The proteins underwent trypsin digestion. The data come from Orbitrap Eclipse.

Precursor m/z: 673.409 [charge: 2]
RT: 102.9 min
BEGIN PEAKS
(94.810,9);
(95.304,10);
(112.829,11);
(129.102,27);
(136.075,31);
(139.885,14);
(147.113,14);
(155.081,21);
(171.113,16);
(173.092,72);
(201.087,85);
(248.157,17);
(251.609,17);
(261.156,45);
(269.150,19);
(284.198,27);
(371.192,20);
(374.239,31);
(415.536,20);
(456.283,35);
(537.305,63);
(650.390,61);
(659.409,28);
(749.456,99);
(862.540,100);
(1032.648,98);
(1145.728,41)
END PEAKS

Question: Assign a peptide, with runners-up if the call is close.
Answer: AELGLLVLYLNK
Probability correct: 99%

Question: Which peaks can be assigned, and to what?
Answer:
  862.54 y7
  749.46 y6
  1032.65 y9
  201.09 b2
  173.09 a2
  537.31 y4
  650.39 y5
  261.16 y2
  1145.73 y10
  374.24 y3
  136.08 Y immonium
  284.20 int. LGL
  129.10 y1-H2O
  371.19 b4
  171.11 int. LG
  147.11 y1